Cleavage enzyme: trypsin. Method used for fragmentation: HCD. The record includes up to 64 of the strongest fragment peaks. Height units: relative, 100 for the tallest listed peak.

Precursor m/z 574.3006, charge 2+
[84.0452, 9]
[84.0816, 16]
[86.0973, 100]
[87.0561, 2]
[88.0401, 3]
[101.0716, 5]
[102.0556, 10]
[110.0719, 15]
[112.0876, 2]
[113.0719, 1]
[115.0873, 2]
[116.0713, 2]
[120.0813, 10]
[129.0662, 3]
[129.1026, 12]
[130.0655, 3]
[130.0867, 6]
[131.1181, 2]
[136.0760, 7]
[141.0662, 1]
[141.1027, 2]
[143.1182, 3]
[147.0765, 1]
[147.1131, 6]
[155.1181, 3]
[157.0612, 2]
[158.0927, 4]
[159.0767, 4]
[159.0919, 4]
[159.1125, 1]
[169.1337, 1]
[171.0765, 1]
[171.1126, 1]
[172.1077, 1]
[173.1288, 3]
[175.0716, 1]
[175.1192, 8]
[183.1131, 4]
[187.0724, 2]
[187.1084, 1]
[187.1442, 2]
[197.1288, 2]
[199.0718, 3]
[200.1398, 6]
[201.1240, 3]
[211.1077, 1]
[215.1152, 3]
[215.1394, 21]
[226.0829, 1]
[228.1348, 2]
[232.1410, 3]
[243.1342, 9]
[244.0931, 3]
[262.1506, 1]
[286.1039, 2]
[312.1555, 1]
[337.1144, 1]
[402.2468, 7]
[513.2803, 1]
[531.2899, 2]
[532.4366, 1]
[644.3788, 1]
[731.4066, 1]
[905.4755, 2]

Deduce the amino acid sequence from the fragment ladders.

Taking the precursor at m/z 574.3006 with its charge of 2+, we get a neutral mass of 1146.587 Da.

y ladder as read from the C-terminus, with water plus a proton (19.018) as the base:
y1 175.1192: +156.1014 = R
y2 232.1410: +57.0218 = G
y4 402.2468: +170.1058 = perhaps A + V, or G + L/I (order unknown)
y5 531.2899: +129.0431 = perhaps E
y6 644.3788: +113.0889 = L/I
y7 731.4066: +87.0278 = S
y9 905.4755: +174.0689 = perhaps S + S
From the last y ion to the whole peptide (MH+): 242.12 = perhaps E + L/I, or K + N, or N + Q (order unknown)

These singly charged ions give only part of the sequence: (242.12 Da)(174.0689 Da)SL(129.0431 Da)(170.1058 Da)GR. Each L may be isoleucine.

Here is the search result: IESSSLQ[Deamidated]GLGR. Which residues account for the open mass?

- IE: calculated 242.127, observed 242.12
- SS: calculated 174.064, observed 174.0689
- Q[Deamidated]: calculated 129.043, observed 129.0431
- GL: calculated 170.106, observed 170.1058
Whole peptide: calculated 1146.588 Da, measured 1146.587.

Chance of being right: 0.99
What each peak is: 84.0452: imm(E-18), 86.0973: imm(L/I), 102.0556: imm(E), 112.0876: imm(R-17), 143.1182: internal-GL-28, 147.0765: internal-SS-28, 157.0612: internal-SS-18, 158.0927: y(1)-17, 159.0767: internal-Q[Deamidated]G-28, 171.1126: internal-GL, 173.1288: internal-SL-28, 175.0716: internal-SS, 175.1192: y(1), 183.1131: internal-SL-18, 187.0724: internal-Q[Deamidated]G, 201.1240: internal-SL, 215.1152: y(2)-17, 215.1394: a(2), 228.1348: internal-GLG, 232.1410: y(2), 243.1342: b(2), 312.1555: b(3)-18, 402.2468: y(4), 531.2899: y(5), 644.3788: y(6), 731.4066: y(7), 905.4755: y(9)